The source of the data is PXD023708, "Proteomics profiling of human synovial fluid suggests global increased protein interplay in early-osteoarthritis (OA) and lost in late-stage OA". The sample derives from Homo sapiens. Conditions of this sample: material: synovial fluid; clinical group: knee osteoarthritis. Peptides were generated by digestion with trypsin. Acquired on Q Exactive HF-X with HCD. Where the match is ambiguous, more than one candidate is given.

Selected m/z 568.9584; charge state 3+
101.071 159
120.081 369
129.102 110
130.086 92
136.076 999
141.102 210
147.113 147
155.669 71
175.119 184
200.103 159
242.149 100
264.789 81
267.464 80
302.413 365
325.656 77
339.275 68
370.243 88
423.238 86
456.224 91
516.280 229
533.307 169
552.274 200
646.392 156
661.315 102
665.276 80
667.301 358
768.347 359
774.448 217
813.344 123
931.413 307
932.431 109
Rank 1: K(cam)ALYLQYTDETFR
Reliability: 55%
Other contenders: (cam)-KALYLQYTDETFR 15%
These differ only in where the modification sits.
Precursor neutral mass: 1703.853 Da
Ions assigned (top candidate):
101.071 159 immonium Q
120.081 369 immonium F
129.102 110 ?
130.086 92 ?
136.076 999 immonium Y
141.102 210 ?
147.113 147 ?
155.669 71 ?
175.119 184 y1
200.103 159 ?
242.149 100 int. LQ
264.789 81 ?
267.464 80 ?
302.413 365 ?
325.656 77 ?
339.275 68 ?
370.243 88 b3
423.238 86 y3
456.224 91 ?
516.280 229 b4-NH3
533.307 169 b4
552.274 200 y4
646.392 156 b5
661.315 102 ?
665.276 80 ?
667.301 358 y5
768.347 359 y6
774.448 217 b6
813.344 123 ?
931.413 307 y7
932.431 109 ?